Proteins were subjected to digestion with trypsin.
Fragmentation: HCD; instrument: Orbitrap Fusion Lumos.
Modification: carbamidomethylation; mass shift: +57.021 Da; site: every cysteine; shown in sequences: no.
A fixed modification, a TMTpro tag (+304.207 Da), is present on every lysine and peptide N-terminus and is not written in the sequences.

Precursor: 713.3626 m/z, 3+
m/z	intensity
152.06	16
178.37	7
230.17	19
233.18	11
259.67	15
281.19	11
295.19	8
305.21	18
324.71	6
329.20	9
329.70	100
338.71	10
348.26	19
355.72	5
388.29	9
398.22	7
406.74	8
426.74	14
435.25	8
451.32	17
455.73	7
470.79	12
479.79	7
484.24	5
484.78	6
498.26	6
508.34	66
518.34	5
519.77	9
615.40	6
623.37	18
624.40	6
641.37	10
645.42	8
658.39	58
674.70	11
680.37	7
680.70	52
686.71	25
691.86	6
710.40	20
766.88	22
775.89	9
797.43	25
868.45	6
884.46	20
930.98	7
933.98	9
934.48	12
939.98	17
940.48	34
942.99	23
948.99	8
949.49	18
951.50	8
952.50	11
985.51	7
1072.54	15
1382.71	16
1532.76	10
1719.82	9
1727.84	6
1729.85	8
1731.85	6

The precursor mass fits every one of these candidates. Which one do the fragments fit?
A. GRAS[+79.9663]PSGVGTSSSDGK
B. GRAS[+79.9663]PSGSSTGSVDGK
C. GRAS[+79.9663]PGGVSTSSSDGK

Option: C; peptide: GRAS[+79.9663]PGGVSTSSSDGK.

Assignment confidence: near certain, 99%
Peak annotations:
451.32  y1
508.34  y2
623.37  y3
710.40  y4
797.43  y5
884.46  y6
985.51  y7
1072.54  y8
1382.71  y12
691.86  y12^2
518.34  b2
259.67  b2^2
295.19  b3^2
455.73  b6^2
484.24  b7^2
658.39  b4-H3PO4
329.70  b4-H3PO4^2
406.74  b6-H3PO4^2
435.25  b7-H3PO4^2
484.78  b8-H3PO4^2
1532.76  b14-H3PO4
766.88  b14-H3PO4^2
680.70  parent-H3PO4^3
305.21  whole tag